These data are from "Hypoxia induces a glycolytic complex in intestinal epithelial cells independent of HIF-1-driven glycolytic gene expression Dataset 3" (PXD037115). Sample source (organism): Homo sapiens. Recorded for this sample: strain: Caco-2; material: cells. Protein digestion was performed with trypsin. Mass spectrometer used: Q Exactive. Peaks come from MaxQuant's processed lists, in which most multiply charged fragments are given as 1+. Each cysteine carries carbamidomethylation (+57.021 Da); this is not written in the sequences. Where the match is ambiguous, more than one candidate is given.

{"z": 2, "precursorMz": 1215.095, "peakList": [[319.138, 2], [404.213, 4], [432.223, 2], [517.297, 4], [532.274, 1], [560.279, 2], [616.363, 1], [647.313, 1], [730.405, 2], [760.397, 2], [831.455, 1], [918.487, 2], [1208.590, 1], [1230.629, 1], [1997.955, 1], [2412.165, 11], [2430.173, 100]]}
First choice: NGFIQSLKDDPSQSAN(-nh3)VLGEAQK (unlikely) or NGFIQSLKDDPSQ(-nh3)SANVLGEAQK (unlikely)
The site of the modification is ambiguous.
Neutral mass: 2428.175 Da
Marked peaks (top candidate): 319.138 b3 | 432.223 b4 | 532.274 y5 | 560.279 b5 | 647.313 b6 | 760.397 b7 | 1997.955 y19